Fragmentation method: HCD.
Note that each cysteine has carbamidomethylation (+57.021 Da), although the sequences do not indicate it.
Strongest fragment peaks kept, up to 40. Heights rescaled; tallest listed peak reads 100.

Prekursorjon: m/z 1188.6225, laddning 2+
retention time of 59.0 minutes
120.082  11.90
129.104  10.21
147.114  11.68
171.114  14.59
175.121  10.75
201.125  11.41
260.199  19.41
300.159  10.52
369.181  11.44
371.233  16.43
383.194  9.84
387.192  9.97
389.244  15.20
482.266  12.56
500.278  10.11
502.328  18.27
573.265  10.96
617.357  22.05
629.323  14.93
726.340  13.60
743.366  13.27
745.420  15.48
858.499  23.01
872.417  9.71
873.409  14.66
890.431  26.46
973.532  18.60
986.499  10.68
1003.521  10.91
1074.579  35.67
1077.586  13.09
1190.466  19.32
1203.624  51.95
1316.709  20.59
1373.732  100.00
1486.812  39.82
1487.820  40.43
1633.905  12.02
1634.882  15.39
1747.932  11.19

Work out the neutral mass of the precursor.
2375.230 Da, which is the difference m/z − 1.00728 multiplied by 2.

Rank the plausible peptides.
VAESLENFLGLETDLQDLELK
Confidence: 0.99

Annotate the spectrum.
147.114	y1
260.199	y2
389.244	y3
502.328	y4
617.357	y5
745.420	y6
858.499	y7
973.532	y8
1074.579	y9
1203.624	y10
1316.709	y11
1373.732	y12
1486.812	y13
1747.932	y15
171.114	b2
300.159	b3
387.192	b4
500.278	b5
629.323	b6
743.366	b7
890.431	b8
1003.521	b9
129.104	y1-H2O
371.233	y3-H2O
369.181	b4-H2O
482.266	b5-H2O
726.340	b7-NH3
872.417	b8-H2O
873.409	b8-NH3
986.499	b9-NH3
201.125	internal SL
120.082	immonium F
1487.820	y13 isotope

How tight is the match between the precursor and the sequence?
Theory gives m/z 1188.6127; the error is then +8.3 ppm.